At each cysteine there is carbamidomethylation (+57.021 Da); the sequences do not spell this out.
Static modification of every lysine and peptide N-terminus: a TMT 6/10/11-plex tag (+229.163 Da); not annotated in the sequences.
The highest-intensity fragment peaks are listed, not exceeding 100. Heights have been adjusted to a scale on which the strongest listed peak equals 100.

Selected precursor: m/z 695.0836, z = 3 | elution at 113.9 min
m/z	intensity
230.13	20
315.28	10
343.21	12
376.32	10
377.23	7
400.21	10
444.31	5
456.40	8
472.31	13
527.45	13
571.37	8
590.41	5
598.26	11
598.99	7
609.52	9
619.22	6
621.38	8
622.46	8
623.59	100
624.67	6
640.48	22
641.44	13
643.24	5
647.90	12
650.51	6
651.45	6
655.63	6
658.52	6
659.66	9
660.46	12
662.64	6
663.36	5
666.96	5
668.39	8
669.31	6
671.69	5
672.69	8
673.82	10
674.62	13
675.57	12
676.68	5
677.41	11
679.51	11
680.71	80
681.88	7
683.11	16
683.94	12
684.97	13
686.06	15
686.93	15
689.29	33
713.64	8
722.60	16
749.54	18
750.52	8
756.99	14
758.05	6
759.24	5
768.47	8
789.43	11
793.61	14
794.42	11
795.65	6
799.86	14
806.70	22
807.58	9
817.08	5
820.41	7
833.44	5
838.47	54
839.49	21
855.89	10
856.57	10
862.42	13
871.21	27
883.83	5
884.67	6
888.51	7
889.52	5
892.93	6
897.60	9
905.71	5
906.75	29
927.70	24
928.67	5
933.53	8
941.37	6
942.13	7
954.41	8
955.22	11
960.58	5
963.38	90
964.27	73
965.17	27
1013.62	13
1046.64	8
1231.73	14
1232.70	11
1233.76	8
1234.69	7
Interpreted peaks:
623.59: b7++
838.47: y8+
689.29: precursor-H2O+++
906.75: b13++
871.21: y14++
640.48: y6+
806.70: y13++
839.49: y8+ isotope
722.60: b9++
756.99: y12++
799.86: b11++
472.31: b2+
647.90: y10++
343.21: b1+
598.26: y9++
789.43: b5+
955.22: b14++
855.89: b12++
315.28: a1+
897.60: b13-H2O++
713.64: y11++ or b9-H2O++
622.46: y6-H2O+
571.37: b3+
888.51: b6+
658.52: b4+
444.31: a2+
Peptide call: LEVSMVKPTPGLTPR
Estimated confidence: confident
Formula: C88[13C]8H165N21[15N]2O25S
Precursor error: +0.6 ppm
Backbone bonds with an ion: 12 of 14
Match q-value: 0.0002
Observed mass: 2082.229 Da
Residues the ladder does not order: P8-T9, P10-G11

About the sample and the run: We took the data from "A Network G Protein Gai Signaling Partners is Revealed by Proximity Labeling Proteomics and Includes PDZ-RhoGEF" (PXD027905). Organism(s): Homo sapiens. Proteolysis: trypsin. The instrument was Orbitrap Fusion, and the fragmentation method was CID. Fragment tolerance: 0.5 m/z.